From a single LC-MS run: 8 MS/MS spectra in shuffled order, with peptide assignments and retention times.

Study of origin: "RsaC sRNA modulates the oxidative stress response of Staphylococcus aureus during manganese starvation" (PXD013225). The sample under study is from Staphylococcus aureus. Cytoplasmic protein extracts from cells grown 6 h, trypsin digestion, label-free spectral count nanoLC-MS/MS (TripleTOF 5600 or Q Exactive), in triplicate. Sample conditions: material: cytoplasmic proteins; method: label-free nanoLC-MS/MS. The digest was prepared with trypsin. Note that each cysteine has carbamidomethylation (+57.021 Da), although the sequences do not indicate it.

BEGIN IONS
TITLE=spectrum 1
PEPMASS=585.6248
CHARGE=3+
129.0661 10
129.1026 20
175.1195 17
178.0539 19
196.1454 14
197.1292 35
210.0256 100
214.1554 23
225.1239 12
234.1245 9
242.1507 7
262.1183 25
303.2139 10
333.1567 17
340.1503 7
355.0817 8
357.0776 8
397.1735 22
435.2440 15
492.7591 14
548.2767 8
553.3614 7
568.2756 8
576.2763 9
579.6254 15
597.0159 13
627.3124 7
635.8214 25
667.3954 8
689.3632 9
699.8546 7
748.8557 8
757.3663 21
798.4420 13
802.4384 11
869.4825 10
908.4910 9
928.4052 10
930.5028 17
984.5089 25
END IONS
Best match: QIDGATGQN(deam)AMNHIKR (prob. 0.99)
Matched peaks: int. GA 129.0661 | y1 175.1195 | a2 214.1554 | b2-NH3 225.1239 | b2 242.1507 | y2 303.2139 | b3-NH3 340.1503 | b4-NH3 397.1735 | y7++ 435.2440 | y8++ 492.7591 | y9-NH3++ 548.2767 | y4 553.3614 | b6-H2O 568.2756 | precursor-H2O+++ 579.6254 | y11-NH3++ 627.3124 | y11++ 635.8214 | y5 667.3954 | y13++ 699.8546 | y14-NH3++ 748.8557 | y14++ 757.3663 | y6 798.4420 | y7 869.4825 | y8 984.5089
RT: 69.2 min

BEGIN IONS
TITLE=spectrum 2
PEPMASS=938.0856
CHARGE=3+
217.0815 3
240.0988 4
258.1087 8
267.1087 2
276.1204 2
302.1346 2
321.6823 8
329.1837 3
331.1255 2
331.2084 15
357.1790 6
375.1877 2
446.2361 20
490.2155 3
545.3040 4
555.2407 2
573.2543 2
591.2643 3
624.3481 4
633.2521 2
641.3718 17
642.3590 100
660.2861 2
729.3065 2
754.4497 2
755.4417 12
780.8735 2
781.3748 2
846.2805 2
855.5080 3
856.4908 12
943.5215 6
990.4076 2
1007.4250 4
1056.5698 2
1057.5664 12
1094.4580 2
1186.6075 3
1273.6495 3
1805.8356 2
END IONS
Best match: STSVDTSSNQSSEDNSENSTIPVN(deam)GVR (prob. 0.99)
Matched peaks: int. DT 217.0815 | b3-H2O 258.1087 | b3 276.1204 | int. SVD 302.1346 | y6++ 321.6823 | int. NSE 331.1255 | y3 331.2084 | b4-H2O 357.1790 | b4 375.1877 | y4 446.2361 | b5 490.2155 | y5 545.3040 | b6-H2O 573.2543 | b6 591.2643 | y6 642.3590 | b7-H2O 660.2861 | y7 755.4417 | y8 856.4908 | y9 943.5215 | b10-NH3 990.4076 | b10 1007.4250 | y10 1057.5664 | b11 1094.4580 | y11 1186.6075 | y12 1273.6495
RT: 73.7 min

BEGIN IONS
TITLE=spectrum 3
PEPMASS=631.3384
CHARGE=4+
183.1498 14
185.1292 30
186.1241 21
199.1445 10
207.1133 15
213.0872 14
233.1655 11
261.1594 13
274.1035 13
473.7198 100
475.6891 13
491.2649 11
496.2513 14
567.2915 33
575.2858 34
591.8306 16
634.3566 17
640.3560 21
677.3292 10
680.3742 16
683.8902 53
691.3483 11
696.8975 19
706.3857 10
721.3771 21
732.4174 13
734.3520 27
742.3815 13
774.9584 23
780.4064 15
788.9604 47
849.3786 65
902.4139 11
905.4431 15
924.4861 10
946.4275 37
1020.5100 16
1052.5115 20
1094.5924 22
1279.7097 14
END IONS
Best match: ALIGKGLDDEVRVPLPN(deam)GGEMNVK (prob. 0.99)
Matched peaks: b2 185.1292 | int. GK 186.1241 | int. PN(deam) 213.0872 | b5-H2O++ 233.1655 | y9++ 473.7198 | y4 491.2649 | b12++ 634.3566 | y6 677.3292 | b13++ 683.8902 | b14++ 732.4174 | y7 734.3520 | y21+++ 742.3815 | b15++ 788.9604 | y8 849.3786 | y9 946.4275 | y19++ 1020.5100
RT: 133.8 min

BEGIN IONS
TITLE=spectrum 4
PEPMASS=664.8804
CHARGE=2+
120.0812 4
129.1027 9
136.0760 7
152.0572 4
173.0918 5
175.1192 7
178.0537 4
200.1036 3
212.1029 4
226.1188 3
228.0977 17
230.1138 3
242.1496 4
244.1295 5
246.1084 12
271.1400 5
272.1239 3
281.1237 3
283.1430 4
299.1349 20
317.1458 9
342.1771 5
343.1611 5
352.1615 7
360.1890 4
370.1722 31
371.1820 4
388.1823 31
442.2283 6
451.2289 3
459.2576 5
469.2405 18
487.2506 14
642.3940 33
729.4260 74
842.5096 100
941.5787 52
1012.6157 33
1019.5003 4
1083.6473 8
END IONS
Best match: SGTAAVISPVGTLR (prob. 0.99)
Matched peaks: int. TA 173.0918 | y1 175.1192 | int. GTA-H2O 212.1029 | int. TAA-H2O 226.1188 | b3-H2O 228.0977 | int. GTA 230.1138 | int. AAV 242.1496 | int. TAA 244.1295 | b3 246.1084 | b4-H2O 299.1349 | b4 317.1458 | a5 360.1890 | b5-H2O 370.1722 | b5 388.1823 | a6 459.2576 | b6-H2O 469.2405 | b6 487.2506 | y6 642.3940 | y7 729.4260 | y8 842.5096 | y9 941.5787 | y10 1012.6157 | y11 1083.6473
RT: 89.3 min

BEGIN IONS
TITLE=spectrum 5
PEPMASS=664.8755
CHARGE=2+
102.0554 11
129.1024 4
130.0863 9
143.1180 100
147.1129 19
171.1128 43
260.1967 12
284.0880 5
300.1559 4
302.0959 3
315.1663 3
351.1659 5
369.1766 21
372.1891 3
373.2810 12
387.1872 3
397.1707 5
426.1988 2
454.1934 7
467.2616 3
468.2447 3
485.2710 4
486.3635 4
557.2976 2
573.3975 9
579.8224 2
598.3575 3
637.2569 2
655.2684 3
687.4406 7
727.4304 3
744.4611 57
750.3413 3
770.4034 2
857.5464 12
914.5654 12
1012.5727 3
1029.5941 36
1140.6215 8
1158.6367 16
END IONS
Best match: GIEN(deam)GIGNSILIK (prob. 0.99)
Matched peaks: imm. E 102.0554 | y1-H2O 129.1024 | y1-NH3 130.0863 | a2 143.1180 | y1 147.1129 | b2 171.1128 | y2 260.1967 | int. EN(deam)G-H2O 284.0880 | b3 300.1559 | int. EN(deam)G 302.0959 | int. NSI 315.1663 | int. IGNS 372.1891 | y3 373.2810 | b4-H2O 397.1707 | b5-H2O 454.1934 | y4 486.3635 | y5 573.3975 | y11++ 579.8224 | y6 687.4406 | y7-NH3 727.4304 | y7 744.4611 | y8 857.5464 | y9 914.5654 | y10-NH3 1012.5727 | y10 1029.5941 | y11-H2O 1140.6215 | y11 1158.6367
RT: 108.7 min

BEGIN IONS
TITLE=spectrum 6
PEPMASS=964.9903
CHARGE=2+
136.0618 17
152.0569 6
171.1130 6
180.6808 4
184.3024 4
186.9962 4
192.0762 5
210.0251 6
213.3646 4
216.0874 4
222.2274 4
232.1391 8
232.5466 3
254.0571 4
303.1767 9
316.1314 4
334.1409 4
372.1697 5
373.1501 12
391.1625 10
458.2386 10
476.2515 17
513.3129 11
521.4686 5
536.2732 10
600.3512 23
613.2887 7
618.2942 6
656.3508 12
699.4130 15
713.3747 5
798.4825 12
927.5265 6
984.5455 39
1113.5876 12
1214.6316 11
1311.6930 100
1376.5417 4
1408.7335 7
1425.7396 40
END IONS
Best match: EGFGINPTEGEVVSPIAGR (prob. 0.99)
Matched peaks: int. GI 171.1130 | y2 232.1391 | y3 303.1767 | b3-H2O 316.1314 | b3 334.1409 | b4-H2O 373.1501 | b4 391.1625 | y5 513.3129 | y6 600.3512 | b6 618.2942 | y13++ 656.3508 | y7 699.4130 | y14++ 713.3747 | y8 798.4825 | y9 927.5265 | y10 984.5455 | y11 1113.5876 | y12 1214.6316 | y13 1311.6930 | y14-NH3 1408.7335 | y14 1425.7396
RT: 120.0 min

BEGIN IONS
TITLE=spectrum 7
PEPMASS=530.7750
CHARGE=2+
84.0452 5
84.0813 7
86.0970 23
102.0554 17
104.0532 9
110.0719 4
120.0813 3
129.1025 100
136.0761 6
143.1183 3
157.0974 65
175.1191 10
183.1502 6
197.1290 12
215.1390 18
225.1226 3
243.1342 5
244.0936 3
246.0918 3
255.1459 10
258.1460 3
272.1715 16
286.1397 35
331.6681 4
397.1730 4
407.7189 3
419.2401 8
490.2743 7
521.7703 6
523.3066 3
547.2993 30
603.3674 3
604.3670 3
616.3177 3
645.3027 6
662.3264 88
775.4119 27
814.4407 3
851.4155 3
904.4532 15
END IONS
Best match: GVEIN(deam)GAFPR (prob. 0.99)
Matched peaks: imm. E-H2O 84.0452 | imm. L/I 86.0970 | imm. E 102.0554 | imm. F 120.0813 | a2 129.1025 | b2 157.0974 | y1 175.1191 | int. EI-CO 215.1390 | int. EI-H2O 225.1226 | int. EI 243.1342 | int. N(deam)GA 244.0936 | y2-NH3 255.1459 | a3 258.1460 | y2 272.1715 | b3 286.1397 | y6++ 331.6681 | y3 419.2401 | y4 490.2743 | precursor-H2O++ 521.7703 | y5 547.2993 | y6-NH3 645.3027 | y6 662.3264 | y7 775.4119 | y8 904.4532
RT: 87.1 min

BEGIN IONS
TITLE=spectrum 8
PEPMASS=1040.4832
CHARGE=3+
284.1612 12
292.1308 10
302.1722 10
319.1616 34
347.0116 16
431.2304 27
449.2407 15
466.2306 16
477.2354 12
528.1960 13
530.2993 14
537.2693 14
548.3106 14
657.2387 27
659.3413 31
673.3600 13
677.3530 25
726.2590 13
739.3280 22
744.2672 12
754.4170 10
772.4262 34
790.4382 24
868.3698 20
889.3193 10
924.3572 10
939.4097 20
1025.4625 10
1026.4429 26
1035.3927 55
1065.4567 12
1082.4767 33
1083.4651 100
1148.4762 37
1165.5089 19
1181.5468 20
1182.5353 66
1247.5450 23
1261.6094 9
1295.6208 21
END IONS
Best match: TVTFVELPGDEEESYQIVGSAESDAFN(deam)GK (prob. 0.95)
Matched peaks: b3-H2O 284.1612 | int. YQ 292.1308 | b3 302.1722 | y3 319.1616 | b4-H2O 431.2304 | b4 449.2407 | y4 466.2306 | int. TFVE 477.2354 | int. PGDEE 528.1960 | b5-H2O 530.2993 | y5 537.2693 | b5 548.3106 | int. PGDEEE 657.2387 | b6-H2O 659.3413 | b6 677.3530 | y7 739.3280 | b7-H2O 772.4262 | b7 790.4382 | y8 868.3698 | y9 939.4097 | y10 1026.4429 | y11-H2O 1065.4567 | y11 1083.4651 | y22++ 1165.5089 | y12 1182.5353 | y13 1295.6208
RT: 135.4 min